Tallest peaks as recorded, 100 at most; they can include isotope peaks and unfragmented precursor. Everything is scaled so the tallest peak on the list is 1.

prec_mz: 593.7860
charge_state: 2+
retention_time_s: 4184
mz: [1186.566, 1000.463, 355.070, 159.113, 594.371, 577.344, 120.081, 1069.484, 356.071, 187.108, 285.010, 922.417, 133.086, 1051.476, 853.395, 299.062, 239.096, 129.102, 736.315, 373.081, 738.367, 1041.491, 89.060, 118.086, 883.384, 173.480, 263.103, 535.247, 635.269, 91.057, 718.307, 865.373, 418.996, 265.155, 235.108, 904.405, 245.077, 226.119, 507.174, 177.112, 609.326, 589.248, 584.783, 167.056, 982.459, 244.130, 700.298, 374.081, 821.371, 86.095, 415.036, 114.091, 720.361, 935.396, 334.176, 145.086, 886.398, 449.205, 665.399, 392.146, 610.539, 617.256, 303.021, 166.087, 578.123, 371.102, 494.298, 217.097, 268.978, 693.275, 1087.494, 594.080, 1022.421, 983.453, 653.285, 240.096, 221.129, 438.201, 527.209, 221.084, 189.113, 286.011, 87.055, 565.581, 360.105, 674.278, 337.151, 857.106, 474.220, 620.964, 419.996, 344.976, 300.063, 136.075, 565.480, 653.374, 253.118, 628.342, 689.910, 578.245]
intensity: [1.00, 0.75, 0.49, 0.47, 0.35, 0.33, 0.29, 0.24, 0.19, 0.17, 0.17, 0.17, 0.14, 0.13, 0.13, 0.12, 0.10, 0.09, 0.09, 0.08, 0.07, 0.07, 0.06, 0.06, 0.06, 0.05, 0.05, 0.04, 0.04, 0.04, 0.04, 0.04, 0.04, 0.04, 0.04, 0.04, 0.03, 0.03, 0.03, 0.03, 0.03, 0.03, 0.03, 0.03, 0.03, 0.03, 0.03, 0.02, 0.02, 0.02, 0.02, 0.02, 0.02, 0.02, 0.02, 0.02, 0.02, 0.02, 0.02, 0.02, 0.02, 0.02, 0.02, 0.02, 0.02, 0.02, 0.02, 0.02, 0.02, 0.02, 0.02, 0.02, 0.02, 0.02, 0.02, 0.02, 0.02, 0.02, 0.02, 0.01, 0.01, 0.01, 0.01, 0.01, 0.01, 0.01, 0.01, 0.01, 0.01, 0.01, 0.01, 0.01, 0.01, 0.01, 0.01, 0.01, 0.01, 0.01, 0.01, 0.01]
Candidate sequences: {"SVFDEDKTFV": 0.99}
Mods: none | Molecular formula: C54H79N11O19 | Intensity explained: 55% | Bonds covered: 8 of 9 | Protein match: A-kinase anchor protein 9 (AKAP9, Q99996) | Residues: 915-924 | Observed mass: 1185.557 Da | Order not fixed by the main ion series: S1-V2
Peak labels:
118.086 → y1+
120.081 → F immonium
159.113 → a2+
187.108 → b2+
235.108 → FD-CO internal
244.130 → DK internal
245.077 → DE internal
263.103 → FD internal
265.155 → y2+
334.176 → b3+
360.105 → DED internal
392.146 → FDE internal
449.205 → b4+
474.220 → EDKT internal
494.298 → y4+
507.174 → FDED internal
535.247 → b9++
578.245 → b5+
584.783 → p-H2O++
609.326 → y5+
693.275 → b6+
720.361 → y6-H2O+
738.367 → y6+
821.371 → b7+
853.395 → y7+
904.405 → b8-H2O+
922.417 → b8+
982.459 → y8-H2O+
1000.463 → y8+
1041.491 → a9+
1051.476 → b9-H2O+
1069.484 → b9+
1186.566 → p+

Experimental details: The sample analysed here came from Homo sapiens. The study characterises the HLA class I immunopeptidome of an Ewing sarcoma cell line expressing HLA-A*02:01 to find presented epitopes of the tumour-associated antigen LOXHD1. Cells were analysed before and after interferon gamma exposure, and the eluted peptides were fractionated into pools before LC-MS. Recorded for this sample: run type: fraction series; strain: SK-N-MC expressing HLA-A*02:01; material: cells; health: Ewing sarcoma; treatment: untreated; extract: HLA class I peptides (bb7.2 immunoprecipitation); fraction: 2. No protease was used to prepare these peptides. Instrument | Orbitrap Fusion.